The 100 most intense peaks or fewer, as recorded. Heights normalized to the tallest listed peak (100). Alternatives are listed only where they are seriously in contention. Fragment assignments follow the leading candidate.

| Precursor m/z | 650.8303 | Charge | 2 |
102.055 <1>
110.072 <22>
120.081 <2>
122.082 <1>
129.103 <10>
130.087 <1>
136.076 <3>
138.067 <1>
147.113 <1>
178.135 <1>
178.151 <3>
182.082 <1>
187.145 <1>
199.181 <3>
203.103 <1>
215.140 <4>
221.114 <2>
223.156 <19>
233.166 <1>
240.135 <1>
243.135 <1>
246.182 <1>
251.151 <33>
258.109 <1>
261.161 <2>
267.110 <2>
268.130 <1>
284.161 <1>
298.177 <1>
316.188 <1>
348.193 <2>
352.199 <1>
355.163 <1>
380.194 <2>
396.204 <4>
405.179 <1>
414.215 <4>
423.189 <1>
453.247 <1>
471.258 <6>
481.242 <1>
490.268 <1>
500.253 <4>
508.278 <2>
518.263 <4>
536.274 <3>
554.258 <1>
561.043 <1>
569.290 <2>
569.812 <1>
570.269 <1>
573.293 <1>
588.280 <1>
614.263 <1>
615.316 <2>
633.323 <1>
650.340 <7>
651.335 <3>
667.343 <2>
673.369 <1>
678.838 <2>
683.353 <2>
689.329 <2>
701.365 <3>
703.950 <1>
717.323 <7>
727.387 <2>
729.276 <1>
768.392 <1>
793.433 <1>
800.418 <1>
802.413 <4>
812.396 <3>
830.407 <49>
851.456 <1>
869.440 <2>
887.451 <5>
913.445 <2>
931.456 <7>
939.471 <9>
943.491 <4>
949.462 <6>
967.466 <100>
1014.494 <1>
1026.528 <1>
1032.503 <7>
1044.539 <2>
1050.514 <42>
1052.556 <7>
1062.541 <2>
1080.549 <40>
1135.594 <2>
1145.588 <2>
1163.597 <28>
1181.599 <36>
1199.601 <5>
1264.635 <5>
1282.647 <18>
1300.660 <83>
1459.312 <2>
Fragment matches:
m/z 221.114: y2
m/z 471.258: y4
m/z 800.418: y7
m/z 887.451: y8
m/z 1050.514: y9
m/z 1163.597: y10
m/z 251.151: b2
m/z 414.215: b3
m/z 588.280: b5
m/z 701.365: b6
m/z 830.407: b7
m/z 967.466: b8
m/z 1080.549: b9
m/z 1181.599: b10
m/z 102.055: y1-H2O
m/z 203.103: y2-H2O
m/z 316.188: y3-H2O
m/z 453.247: y4-H2O
m/z 348.193: y6-H2O^2+
m/z 869.440: y8-H2O
m/z 1032.503: y9-H2O
m/z 1145.588: y10-H2O
m/z 573.293: y10-H2O^2+
m/z 396.204: b3-H2O
m/z 570.269: b5-H2O
m/z 683.353: b6-H2O
m/z 812.396: b7-H2O
m/z 949.462: b8-H2O
m/z 1062.541: b9-H2O
m/z 223.156: a2
m/z 673.369: a6
m/z 802.413: a7
m/z 939.471: a8
m/z 1052.556: a9
m/z 1300.660: p
m/z 187.145: internal-LT-CO
m/z 215.140: internal-LT
m/z 243.135: internal-IE
m/z 267.110: internal-EH
m/z 352.199: internal-HLT
m/z 380.194: internal-IEH
m/z 481.242: internal-EHLT
m/z 110.072: H immonium
m/z 136.076: Y immonium
Proposed peptide: HLYSSIEHLTT, secure
Mods: none; Elemental formula: C58H89N15O19; Theoretical neutral mass: 1299.6459 Da; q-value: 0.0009

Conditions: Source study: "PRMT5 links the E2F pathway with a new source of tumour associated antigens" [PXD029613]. The material is from Homo sapiens. Recorded for this sample: strain: HCT116; material: colon cancer cells. Peptides analyzed as is, no protease digest. The instrument in this experiment was Orbitrap Fusion Lumos.